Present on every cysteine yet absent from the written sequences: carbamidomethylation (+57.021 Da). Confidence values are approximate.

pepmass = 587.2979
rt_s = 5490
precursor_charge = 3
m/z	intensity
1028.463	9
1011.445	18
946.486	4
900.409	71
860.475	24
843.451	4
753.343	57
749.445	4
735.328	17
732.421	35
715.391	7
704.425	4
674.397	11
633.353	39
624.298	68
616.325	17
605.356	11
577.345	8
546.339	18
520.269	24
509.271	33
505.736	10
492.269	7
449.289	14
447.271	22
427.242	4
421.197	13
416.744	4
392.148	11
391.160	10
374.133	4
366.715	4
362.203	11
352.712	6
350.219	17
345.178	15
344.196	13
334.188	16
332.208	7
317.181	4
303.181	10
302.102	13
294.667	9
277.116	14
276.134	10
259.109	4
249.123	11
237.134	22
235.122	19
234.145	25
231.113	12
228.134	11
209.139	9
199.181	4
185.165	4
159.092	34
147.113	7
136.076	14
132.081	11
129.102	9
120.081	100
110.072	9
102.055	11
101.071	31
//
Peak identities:
| m/z | ion |
|---|---|
| 101.07 | Q immonium |
| 102.06 | E immonium |
| 110.07 | H immonium |
| 120.08 | F immonium |
| 129.10 | y1-H2O |
| 147.11 | y1 |
| 159.09 | W immonium |
| 209.14 | int. HV-CO |
| 228.13 | int. VQ |
| 234.15 | y2 |
| 237.13 | int. HV |
| 249.12 | int. FE-CO |
| 259.11 | int. FE-H2O |
| 276.13 | int. QF |
| 277.12 | int. FE |
| 317.18 | b5^2 |
| 334.19 | int. PHV |
| 344.20 | y3-H2O |
| 345.18 | y3-NH3 |
| 350.22 | int. HVI |
| 362.20 | y3 |
| 366.72 | b6^2 |
| 374.13 | int. FED-H2O |
| 391.16 | int. DFQ |
| 392.15 | int. FED |
| 421.20 | b3 |
| 447.27 | int. PHVI |
| 449.29 | int. HVIV |
| 492.27 | a4 |
| 505.74 | y8-H2O^2 |
| 509.27 | y4 |
| 520.27 | b4 |
| 546.34 | int. PHVIV |
| 605.36 | a5 |
| 624.30 | y5 |
| 633.35 | b5 |
| 674.40 | int. PHVIVQ |
| 704.43 | a6 |
| 732.42 | b6 |
| 735.33 | y6-H2O |
| 753.34 | y6 |
| 843.45 | b7-NH3 |
| 860.48 | b7 |
| 900.41 | y7 |
| 1011.45 | y8-NH3 |
| 1028.46 | y8 |
Sequence: WPHVIVQFEDFQSK
Confidence: 99%
Modifications: none | Bonds covered: 11 of 13 | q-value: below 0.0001 | Protein match: NAD-dependent malic enzyme 1, mitochondrial (NAD-ME1, Q9SIU0) | Residues: 277-290 | Measured neutral mass: 1758.872 Da | Order not fixed by the main ion series: W1-H3

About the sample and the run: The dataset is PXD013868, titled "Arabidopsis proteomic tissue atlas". In terms of species, the sample is from Arabidopsis thaliana. Tissues homogenized, trypsin digested; full proteome fractionated by hydrophilic strong anion exchange (24 fractions), phosphopeptides IMAC-enriched and basic RP fractionated; native SEC (Superose 6, 80 fractions); DDA on Q Exactive HF. Experimental condition: strain: Columbia-0; genotype: wild type. Enzymatic digestion was performed using trypsin. How were the spectra acquired? On Q Exactive HF, using HCD.